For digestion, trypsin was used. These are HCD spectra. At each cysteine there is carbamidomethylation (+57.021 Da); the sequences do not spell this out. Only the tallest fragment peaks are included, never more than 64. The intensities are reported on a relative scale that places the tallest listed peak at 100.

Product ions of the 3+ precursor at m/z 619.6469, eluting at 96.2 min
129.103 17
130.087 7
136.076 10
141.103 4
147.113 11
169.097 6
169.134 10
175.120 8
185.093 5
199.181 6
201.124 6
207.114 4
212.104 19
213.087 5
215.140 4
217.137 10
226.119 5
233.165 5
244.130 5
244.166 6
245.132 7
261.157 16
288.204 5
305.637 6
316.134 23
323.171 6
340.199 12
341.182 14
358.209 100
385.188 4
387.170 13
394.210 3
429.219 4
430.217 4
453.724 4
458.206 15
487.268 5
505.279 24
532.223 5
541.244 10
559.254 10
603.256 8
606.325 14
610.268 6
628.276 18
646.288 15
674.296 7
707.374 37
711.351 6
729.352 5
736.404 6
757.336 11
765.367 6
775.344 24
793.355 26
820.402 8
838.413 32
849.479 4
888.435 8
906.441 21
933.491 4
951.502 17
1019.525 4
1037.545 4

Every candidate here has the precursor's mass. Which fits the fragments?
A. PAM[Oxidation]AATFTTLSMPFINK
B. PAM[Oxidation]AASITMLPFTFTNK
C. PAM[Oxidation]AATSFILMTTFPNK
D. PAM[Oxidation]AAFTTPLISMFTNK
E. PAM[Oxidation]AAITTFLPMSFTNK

C

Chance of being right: 0.98
Ions assigned: 358.209 [y3], 707.374 [y6], 838.413 [y7], 793.355 [b8], 775.344 [b8-18], 505.279 [y4], 316.134 [b3], 906.441 [b9], 212.104 [internal PN], 628.276 [b7-18], 129.103 [y1-18], 951.502 [y8], 261.157 [y2], 646.288 [b7], 458.206 [b5], 606.325 [y5], 341.182 [y3-17], 387.170 [b4], 340.199 [y3-18], 147.113 [y1], 217.137 [internal LM-28], 541.244 [b6-18], 559.254 [b6], 820.402 [y7-18], 888.435 [b9-18], 130.087 [y1-17], 245.132 [internal LM], 323.171 [b4-64], 169.097 [b2], 765.367 [a8], 487.268 [y4-18], 244.130 [y2-17], 933.491 [y8-18], 1019.525 [b10], 141.103 [a2], 394.210 [b5-64]